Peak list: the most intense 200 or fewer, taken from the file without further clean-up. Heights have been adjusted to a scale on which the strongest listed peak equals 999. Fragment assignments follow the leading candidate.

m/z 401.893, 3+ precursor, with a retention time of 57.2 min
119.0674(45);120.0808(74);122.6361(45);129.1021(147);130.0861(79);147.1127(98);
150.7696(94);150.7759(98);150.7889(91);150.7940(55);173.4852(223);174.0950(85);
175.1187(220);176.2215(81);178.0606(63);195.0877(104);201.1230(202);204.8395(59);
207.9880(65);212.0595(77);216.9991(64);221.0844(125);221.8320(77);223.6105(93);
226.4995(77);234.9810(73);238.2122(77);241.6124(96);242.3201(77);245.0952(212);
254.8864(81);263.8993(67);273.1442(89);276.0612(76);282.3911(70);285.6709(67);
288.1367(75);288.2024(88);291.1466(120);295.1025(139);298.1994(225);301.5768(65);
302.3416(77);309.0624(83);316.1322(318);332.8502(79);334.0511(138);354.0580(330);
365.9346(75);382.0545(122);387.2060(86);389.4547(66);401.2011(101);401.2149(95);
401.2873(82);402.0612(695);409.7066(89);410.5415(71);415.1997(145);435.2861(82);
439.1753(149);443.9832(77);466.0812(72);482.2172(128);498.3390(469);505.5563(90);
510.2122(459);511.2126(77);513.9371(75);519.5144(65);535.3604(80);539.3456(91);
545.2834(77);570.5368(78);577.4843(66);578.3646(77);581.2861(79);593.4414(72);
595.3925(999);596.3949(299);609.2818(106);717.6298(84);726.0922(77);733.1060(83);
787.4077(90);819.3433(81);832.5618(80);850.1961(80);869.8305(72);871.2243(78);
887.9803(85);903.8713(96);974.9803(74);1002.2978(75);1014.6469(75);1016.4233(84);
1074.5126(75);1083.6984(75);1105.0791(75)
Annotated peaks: {"175.1187": "y1", "288.2024": "y2", "498.3390": "y4", "595.3925": "y5", "298.1994": "y5^2", "195.0877": "b2", "439.1753": "b4", "510.2122": "b5", "609.2818": "b6", "578.3646": "y5-NH3", "545.2834": "b6-CH4SO", "482.2172": "a5", "581.2861": "a6", "316.1322": "internal-PM(ox)A", "415.1997": "internal-PM(ox)AV", "511.2126": "b5 13C", "596.3949": "y5 13C"}
Putative peptide: GHPM(ox)AVPPLIR
How sure: 99%
Elemental formula: C54H90N16O13S
Intensity explained: 34%
Backbone bonds with an ion: 7 of 10
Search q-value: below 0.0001
From protein: isoamylase (CHLRE_03g207713v5, A0A2K3DZS6)
Protein positions: 435-445
Organism: Chlamydomonas reinhardtii
Observed mass: 1202.657 Da

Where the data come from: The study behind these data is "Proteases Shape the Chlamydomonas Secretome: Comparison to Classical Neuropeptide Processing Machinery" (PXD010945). The sample was obtained from Chlamydomonas reinhardtii. Sample details: material: soluble secretome of mating gametes; extract: SDS-PAGE gel slice, tryptic digest. Protease used: trypsin. Acquisition instrument: Orbitrap Fusion.